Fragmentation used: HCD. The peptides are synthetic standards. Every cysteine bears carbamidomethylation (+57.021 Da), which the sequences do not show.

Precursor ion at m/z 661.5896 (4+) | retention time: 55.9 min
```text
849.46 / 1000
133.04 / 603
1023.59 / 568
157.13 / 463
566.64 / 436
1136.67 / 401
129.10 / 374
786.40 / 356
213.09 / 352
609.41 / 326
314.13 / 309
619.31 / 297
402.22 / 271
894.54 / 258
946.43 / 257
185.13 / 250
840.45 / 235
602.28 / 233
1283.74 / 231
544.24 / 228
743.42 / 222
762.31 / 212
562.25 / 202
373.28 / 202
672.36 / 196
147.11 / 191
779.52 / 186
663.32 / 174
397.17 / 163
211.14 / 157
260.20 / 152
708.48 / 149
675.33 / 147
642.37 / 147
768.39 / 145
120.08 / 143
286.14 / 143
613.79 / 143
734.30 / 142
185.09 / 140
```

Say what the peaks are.
147.11 [y_1+] | 260.20 [y_2+] | 373.28 [y_3+] | 609.41 [y_5+] | 708.48 [y_6+] | 779.52 [y_7+] | 894.54 [y_8+] | 1023.59 [y_9+] | 1136.67 [y_10+] | 1283.74 [y_11+] | 642.37 [y_11++] | 743.42 [y_13++] | 849.46 [y_15++] | 566.64 [y_15+++] | 185.13 [b_2+] | 672.36 [b_6+] | 786.40 [b_8+] | 946.43 [b_9+] | 129.10 [y_1-H2O+] | 840.45 [y_15-H2O++] | 768.39 [b_8-H2O+] | 157.13 [a_2+] | 185.09 [internal-PD-CO] | 213.09 [internal-PD] | 286.14 [internal-DAV] | 314.13 [internal-PDT] | 562.25 [internal-PDTTF] | 675.33 [internal-PDTTFI] | 120.08 [immonium F] | 133.04 [immonium C(cam)]

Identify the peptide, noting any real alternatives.
1. ALKETEGGCPDTTFIEDAVHVLLK (confidence 99%)